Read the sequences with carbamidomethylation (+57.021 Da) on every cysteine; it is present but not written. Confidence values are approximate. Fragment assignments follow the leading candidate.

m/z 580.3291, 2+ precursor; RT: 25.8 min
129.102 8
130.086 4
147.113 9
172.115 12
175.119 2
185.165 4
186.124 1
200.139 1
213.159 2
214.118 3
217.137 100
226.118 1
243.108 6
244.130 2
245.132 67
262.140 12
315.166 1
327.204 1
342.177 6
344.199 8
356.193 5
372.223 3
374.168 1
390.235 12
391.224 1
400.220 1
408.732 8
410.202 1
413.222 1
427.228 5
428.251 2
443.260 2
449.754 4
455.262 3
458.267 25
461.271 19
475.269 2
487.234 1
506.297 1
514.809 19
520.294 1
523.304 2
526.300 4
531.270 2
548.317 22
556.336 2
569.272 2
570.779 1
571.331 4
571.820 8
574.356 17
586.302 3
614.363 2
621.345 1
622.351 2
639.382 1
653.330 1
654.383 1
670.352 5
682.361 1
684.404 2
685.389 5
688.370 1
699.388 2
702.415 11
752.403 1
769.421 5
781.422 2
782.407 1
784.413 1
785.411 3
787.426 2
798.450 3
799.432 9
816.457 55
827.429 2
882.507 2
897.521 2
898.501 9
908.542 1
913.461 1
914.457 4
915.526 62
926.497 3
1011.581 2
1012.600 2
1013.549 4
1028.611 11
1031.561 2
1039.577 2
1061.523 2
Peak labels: 147.11 (y(1) +K), 262.14 (y(2) +D), 390.24 (y(3) +K), 461.27 (y(4) +A), 574.36 (y(5) +L), 702.42 (y(6) +Q), 816.46 (y(7) +N), 408.73 (y(7)²⁺), 915.53 (y(8) +V), 458.27 (y(8)²⁺), 1028.61 (y(9) +L), 514.81 (y(9)²⁺), 245.13 (b(2) +ML), 344.20 (b(3) +V), 586.30 (b(5) +NQ), 699.39 (b(6) +L), 1013.55 (b(9) +AKD), 129.10 (y(1)-H2O), 130.09 (y(1)-NH3), 244.13 (y(2)-H2O), 372.22 (y(3)-H2O), 443.26 (y(4)-H2O), 684.40 (y(6)-H2O), 685.39 (y(6)-NH3), 798.45 (y(7)-H2O), 799.43 (y(7)-NH3), 400.22 (y(7)-NH3²⁺), 897.52 (y(8)-H2O), 449.75 (y(8)-NH3²⁺), 1011.58 (y(9)-NH3), 506.30 (y(9)-NH3²⁺), 569.27 (b(5)-NH3), 682.36 (b(6)-NH3), 217.14 (a(2)), 571.82 (p-NH3²⁺), 185.17 (LV-CO internal), 186.12 (VN-CO internal), 200.14 (AK internal), 213.16 (LV internal), 214.12 (VN internal), 243.11 (NQ internal), 315.17 (AKD internal), 327.20 (LVN internal), 342.18 (VNQ internal), 356.19 (NQL internal), 427.23 (NQLA internal), 428.25 (LAKD internal), 455.26 (LVNQ internal)
Interpretation: MLVNQLAKDK (confidence 99%)
Mods: none; Molecular formula: C50H90N14O15S; Precursor error: +0.5 ppm; Backbone bonds with an ion: 9 of 9; Neutral mass: 1158.644 Da; Order not shown by the fragments: none

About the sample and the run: Fragmentation: HCD. Material: synthetic peptides.